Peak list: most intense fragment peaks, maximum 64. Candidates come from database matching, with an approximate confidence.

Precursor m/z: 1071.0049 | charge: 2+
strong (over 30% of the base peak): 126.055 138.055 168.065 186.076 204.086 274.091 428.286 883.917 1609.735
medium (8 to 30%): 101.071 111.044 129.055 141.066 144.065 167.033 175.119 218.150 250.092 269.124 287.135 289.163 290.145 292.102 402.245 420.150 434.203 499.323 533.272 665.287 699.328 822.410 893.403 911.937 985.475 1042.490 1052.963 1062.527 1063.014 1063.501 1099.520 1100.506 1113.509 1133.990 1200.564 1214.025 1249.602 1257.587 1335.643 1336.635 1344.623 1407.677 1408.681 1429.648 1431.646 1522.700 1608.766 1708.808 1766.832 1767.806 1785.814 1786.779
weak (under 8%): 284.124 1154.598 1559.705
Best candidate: GTQFVSNASC(cam)TTN(deam)C(cam)LAPIAK - 0.90
Chemical formula: C89H145N25O32S2
Theoretical neutral mass: 2139.9929 Da
Explained intensity: 17%
Residues whose order the peaks leave open: T2-Q3, S6-A8, C10-L15, P17-I18, A19-K20
Peak assignments: 218.150 -> y2 +AK; 428.286 -> y4 +PI; 499.323 -> y5 +A; 1249.602 -> y11; 1336.635 -> y12 +S; 1042.490 -> y19(2+); 287.135 -> b3 +GTQ; 434.203 -> b4 +F; 533.272 -> b5 +V; 141.066 -> b2-H2O; 269.124 -> b3-H2O; 101.071 -> Q immonium

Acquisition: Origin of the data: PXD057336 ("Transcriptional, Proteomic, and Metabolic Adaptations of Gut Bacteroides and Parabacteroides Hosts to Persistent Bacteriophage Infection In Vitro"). The study asks how gut Bacteroides and Parabacteroides hosts adapt to persistent phage infection (crAss-like and other phages), allowing phage and host to coexist. Four phage-host pairs were serially co-cultured with phage, or without phage as controls, for 5 days in FAB medium, with 4 biological replicates each. Cell pellets and culture supernatants were collected at mid-log phase on day 5 for proteomics. Proteolysis: trypsin. Instrument: Orbitrap Exploris 480 (fragmentation by HCD).